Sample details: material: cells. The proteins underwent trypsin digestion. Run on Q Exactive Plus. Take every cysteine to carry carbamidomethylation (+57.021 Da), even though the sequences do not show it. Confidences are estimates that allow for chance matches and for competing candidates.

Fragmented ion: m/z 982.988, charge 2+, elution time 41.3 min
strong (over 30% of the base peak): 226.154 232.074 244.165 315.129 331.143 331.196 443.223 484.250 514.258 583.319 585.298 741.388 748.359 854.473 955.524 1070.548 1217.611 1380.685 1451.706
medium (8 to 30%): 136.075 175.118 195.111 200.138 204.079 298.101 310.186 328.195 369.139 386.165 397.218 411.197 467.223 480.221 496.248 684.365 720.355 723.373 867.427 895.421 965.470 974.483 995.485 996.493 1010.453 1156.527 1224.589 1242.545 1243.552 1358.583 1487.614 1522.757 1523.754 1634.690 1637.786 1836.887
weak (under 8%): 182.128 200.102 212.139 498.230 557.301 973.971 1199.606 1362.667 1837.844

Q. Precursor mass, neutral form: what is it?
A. From (m/z − 1.00728) × 2 we get 1963.961 Da.

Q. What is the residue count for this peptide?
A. 18 residues in total.

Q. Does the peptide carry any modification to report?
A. Yes, report oxidation on H15.

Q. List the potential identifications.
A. KAQDAAYFDTLGTVH(ox)SPK (0.90)

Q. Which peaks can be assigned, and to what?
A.
m/z 136.075: imm Y
m/z 182.128: b2-H2O
m/z 200.102: int(AQ)
m/z 200.138: b2
m/z 226.154: y2-H2O
m/z 244.165: y2
m/z 310.186: b3-H2O
m/z 315.129: int(AQD)
m/z 328.195: b3
m/z 331.196: y3
m/z 386.165: int(AQDA)
m/z 411.197: int(GTVH(ox))
m/z 443.223: b4
m/z 467.223: y4-NH3
m/z 484.250: y4
m/z 496.248: b5-H2O
m/z 514.258: b5
m/z 557.301: a6
m/z 583.319: y5
m/z 585.298: b6
m/z 684.365: y6
m/z 723.373: y7-H2O
m/z 741.388: y7
m/z 748.359: b7
m/z 854.473: y8
m/z 895.421: b8
m/z 955.524: y9
m/z 973.971: parent-H2O²⁺
m/z 974.483: parent-NH3²⁺
m/z 1010.453: b9
m/z 1070.548: y10
m/z 1199.606: y11-H2O
m/z 1217.611: y11
m/z 1224.589: b11
m/z 1362.667: y12-H2O
m/z 1380.685: y12
m/z 1451.706: y13
m/z 1522.757: y14
m/z 1523.754: y14 isotope
m/z 1637.786: y15
m/z 1836.887: y17

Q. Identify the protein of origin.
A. Carbonic anhydrase (CA, Q945G8), residues 74 to 91 (other genes whose proteins hold it: 1).

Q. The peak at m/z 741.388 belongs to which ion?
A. m/z 741.388, ion y7, the last 7 residues (GTVHSPK), charge 1+.